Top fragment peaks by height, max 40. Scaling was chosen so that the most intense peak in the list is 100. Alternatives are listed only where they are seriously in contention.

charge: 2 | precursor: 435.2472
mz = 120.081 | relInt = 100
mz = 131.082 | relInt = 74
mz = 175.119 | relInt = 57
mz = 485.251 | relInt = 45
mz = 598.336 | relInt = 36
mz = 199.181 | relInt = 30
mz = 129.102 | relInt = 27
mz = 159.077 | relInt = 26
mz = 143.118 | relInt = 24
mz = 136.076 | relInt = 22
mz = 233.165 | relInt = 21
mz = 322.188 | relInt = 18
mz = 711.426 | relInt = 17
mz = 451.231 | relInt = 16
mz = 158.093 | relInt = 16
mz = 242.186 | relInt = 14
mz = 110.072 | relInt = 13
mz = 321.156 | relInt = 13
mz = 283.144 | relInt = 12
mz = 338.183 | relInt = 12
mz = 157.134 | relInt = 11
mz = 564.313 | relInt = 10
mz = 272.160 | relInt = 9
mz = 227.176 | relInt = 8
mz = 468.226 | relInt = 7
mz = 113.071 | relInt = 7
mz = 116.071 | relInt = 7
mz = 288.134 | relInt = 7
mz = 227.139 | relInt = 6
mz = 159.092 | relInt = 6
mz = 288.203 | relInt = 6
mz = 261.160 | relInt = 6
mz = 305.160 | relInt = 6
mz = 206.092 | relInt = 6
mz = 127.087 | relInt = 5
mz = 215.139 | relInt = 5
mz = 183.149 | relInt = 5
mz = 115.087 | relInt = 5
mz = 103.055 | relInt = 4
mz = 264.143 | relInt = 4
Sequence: SALIFYR 0.99
Formula: C42H64N10O10; Precursor error: -1.0 ppm; Intensity explained: 69%; Bonds covered: 5 of 6; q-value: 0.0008; Measured neutral mass: 868.480 Da
Peak annotations:
imm. F: 120.081
a2: 131.082
imm. Y: 136.076
y1-NH3: 158.093
b2: 159.077
y1: 175.119
int. LI-CO: 199.181
int. LI: 227.176
int. IF-CO: 233.165
int. IF: 261.160
b3: 272.160
y2-NH3: 321.156
y2: 338.183
y3-NH3: 468.226
y3: 485.251
y4: 598.336
y5: 711.426

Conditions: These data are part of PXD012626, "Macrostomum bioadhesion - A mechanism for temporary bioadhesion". Sample origin: Macrostomum lignano. Experimental condition: strain: DV1. Digestion of the proteins employed trypsin. Acquired on Q Exactive with HCD.